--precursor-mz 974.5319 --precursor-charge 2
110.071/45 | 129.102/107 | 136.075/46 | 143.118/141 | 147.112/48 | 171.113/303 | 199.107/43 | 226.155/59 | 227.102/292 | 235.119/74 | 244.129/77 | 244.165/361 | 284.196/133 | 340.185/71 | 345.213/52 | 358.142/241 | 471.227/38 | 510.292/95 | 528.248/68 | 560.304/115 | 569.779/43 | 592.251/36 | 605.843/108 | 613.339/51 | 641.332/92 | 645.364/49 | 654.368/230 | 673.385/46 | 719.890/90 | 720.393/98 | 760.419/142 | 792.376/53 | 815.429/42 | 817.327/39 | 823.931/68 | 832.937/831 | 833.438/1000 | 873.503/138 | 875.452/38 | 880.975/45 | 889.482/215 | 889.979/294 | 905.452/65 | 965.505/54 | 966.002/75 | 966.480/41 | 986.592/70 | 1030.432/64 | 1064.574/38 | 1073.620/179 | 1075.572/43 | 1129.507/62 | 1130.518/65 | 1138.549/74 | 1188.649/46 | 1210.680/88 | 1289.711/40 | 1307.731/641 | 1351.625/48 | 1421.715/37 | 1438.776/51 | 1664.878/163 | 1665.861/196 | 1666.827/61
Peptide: AVLPEMPHSIISIGGTTPK (high)
Monoisotopic mass: 1947.0499 Da
Precursor error: -0.4 ppm
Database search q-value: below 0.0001
Protein: Biotin/lipoyl attachment domain-containing protein (Amuc_0947, B2UQP4)
Organism: Akkermansia muciniphila
Neutral mass: 1947.049 Da
Peak assignments: y_1 (147.112) | y_2 (244.165) | y_3 (345.213) | y_6 (560.304) | y_7 (673.385) | y_8 (760.419) | y_9 (873.503) | y_10 (986.592) | y_11 (1073.620) | y_12 (1210.680) | y_12++ (605.843) | y_13 (1307.731) | y_13++ (654.368) | y_14 (1438.776) | y_14++ (719.890) | y_16 (1664.878) | y_16++ (832.937) | y_17++ (889.482) | b_2 (171.113) | b_3 (284.196) | b_5 (510.292) | b_6 (641.332) | b_8 (875.452) | b_11 (1188.649) | y_1-H2O (129.102) | y_2-H2O (226.155) | y_13-H2O (1289.711) | y_13-H2O++ (645.364) | y_16-H2O++ (823.931) | a_2 (143.118) | a_6 (613.339) | int(TP) (199.107) | int(PE) (227.102) | int(PH) (235.119) | int(LPE) (340.185) | int(PEM) (358.142) | int(LPEM) (471.227) | int(PEMPH) (592.251) | imm H (110.071) | y_14++ M+1 (720.393) | y_16++ M+1 (833.438) | y_17++ M+1 (889.979)

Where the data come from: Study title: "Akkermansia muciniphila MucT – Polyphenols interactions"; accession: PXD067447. Species: Akkermansia muciniphila ATCC BAA-835. Conditions of this sample: strain: MucT (ATCC BAA-835); material: cells; medium: basal medium; treatment: vehicle control; time: 21 h. Peptides were produced with trypsin as the protease. The instrument in this experiment was Orbitrap Exploris 480; ions were fragmented by HCD.